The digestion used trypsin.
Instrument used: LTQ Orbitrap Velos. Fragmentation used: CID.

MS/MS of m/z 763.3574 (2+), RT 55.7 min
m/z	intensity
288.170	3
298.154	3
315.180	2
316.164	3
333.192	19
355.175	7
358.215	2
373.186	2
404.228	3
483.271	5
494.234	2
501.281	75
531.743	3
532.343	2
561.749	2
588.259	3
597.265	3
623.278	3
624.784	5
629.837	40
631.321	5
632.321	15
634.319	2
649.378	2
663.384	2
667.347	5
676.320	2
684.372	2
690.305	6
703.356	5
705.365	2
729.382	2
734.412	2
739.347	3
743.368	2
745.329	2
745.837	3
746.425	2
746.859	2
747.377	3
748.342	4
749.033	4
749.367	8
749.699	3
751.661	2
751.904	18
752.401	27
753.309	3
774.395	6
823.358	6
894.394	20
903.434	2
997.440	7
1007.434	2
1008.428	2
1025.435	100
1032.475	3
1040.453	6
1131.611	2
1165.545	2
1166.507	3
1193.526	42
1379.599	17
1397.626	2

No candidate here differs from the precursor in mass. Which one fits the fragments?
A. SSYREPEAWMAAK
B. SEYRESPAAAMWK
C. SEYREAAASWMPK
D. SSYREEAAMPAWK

D fits best. Matched b and y ions stand at 7 for A, 7 for B, 2 for C and 19 for D.

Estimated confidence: almost certain
Assigned peaks: {"y2-H2O+": 315.180, "y2-NH3+": 316.164, "y2+": 333.192, "internal PAW": 355.175, "y3+": 404.228, "y4-H2O+": 483.271, "b4+": 494.234, "y4+": 501.281, "b10++": 561.749, "b11-H2O++": 588.259, "b11++": 597.265, "b5+": 623.278, "y5+": 632.321, "y11++": 676.320, "b12++": 690.305, "y6+": 703.356, "y7+": 774.395, "b7+": 823.358, "b8+": 894.394, "y8+": 903.434, "a9+": 997.440, "b9-H2O+": 1007.434, "b9+": 1025.435, "y9+": 1032.475, "b11+": 1193.526, "b12+": 1379.599}